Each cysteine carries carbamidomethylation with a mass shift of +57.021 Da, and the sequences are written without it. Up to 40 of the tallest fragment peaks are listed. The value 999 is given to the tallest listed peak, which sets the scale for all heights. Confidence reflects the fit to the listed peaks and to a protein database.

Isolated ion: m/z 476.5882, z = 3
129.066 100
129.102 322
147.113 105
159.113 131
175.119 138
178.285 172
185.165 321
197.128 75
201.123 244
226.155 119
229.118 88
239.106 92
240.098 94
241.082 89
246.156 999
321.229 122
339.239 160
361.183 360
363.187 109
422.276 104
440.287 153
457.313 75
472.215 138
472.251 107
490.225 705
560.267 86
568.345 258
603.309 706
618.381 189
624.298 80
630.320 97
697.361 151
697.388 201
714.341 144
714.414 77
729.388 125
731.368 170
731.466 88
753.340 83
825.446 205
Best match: KPLTQEQLEDAR
Probability correct: 99%
Mods: none
Bond coverage: 10 of 11
Protein match: Phage repressor protein CI (ECs_0274, Q8X7M5)
Taxon: Escherichia coli
Observed mass: 1426.743 Da
Fragment annotation:
  175.119 y1 +R
  246.156 y2 +A
  361.183 y3 +D
  490.225 y4 +E
  603.309 y5 +L
  731.368 y6 +Q
  226.155 b2 +KP
  339.239 b3 +L
  440.287 b4 +T
  568.345 b5 +Q
  697.388 b6 +E
  825.446 b7 +Q
  472.215 y4-H2O
  714.341 y6-NH3
  321.229 b3-H2O
  422.276 b4-H2O

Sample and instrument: The sample was obtained from Escherichia coli. The study develops and validates false-discovery-rate estimation for protein-protein interactions identified by crosslinking mass spectrometry in E. coli. In this dataset, complexes affinity-purified from E. coli K12 strains with endogenously SPA-tagged RpoB, NusG or YacL were crosslinked with the photoactivatable crosslinker sulfo-SDA. Crosslinked peptides were separated by size exclusion and acquired per fraction in duplicate injections to map the binding site of YacL on RNA polymerase. The sample: run type: fraction series; strain: K12; material: affinity pull-down eluate from cell lysate; genotype: SPA-tagged rpoB; treatment: anti-FLAG pull-down, bait RpoB; extract: sulfo-SDA crosslinked tryptic peptides, peptide size exclusion fraction; fraction: SEC fraction 11. Proteins were cut into peptides with trypsin. Note that the instrument was Orbitrap Fusion Lumos.